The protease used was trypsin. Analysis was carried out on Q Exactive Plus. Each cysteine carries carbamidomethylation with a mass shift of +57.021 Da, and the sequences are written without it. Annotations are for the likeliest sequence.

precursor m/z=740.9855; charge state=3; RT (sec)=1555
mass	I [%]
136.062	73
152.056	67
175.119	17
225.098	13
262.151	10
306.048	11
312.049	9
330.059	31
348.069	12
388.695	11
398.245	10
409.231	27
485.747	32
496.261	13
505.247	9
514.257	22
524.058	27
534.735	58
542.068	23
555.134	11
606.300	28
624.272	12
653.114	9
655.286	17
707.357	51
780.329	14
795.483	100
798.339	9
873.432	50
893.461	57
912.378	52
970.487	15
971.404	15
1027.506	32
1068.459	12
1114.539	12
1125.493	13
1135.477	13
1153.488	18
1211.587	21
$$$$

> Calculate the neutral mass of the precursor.
The neutral mass is 2219.935 Da, from (m/z − 1.00728) × 3.

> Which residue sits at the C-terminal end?
Arginine [R].

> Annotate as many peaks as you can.
175.119 (y1 +R), 409.231 (y3 +PH), 496.261 (y4 +S), 707.357 (y6 +PN), 971.404 (y8 +PS[+79.9663]), 1068.459 (y9 +P), 534.735 (y9(2+)), 1125.493 (y10 +G), 655.286 (y12(2+) +PS), 225.098 (b2 +HS), 624.272 (b6), 798.339 (b8 +SS), 912.378 (b9 +N), 1153.488 (b12 +PSG), 388.695 (y7-H3PO4(2+)), 873.432 (y8-H3PO4), 970.487 (y9-H3PO4), 485.747 (y9-H3PO4(2+)), 1027.506 (y10-H3PO4), 514.257 (y10-H3PO4(2+)), 1114.539 (y11-H3PO4), 1211.587 (y12-H3PO4), 606.300 (y12-H3PO4(2+)), 780.329 (b8-H2O), 1135.477 (b12-H2O)

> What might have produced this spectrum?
{"HSTPSNSSNPSGPPS[+79.9663]PNSPHR": "very high, 99%"}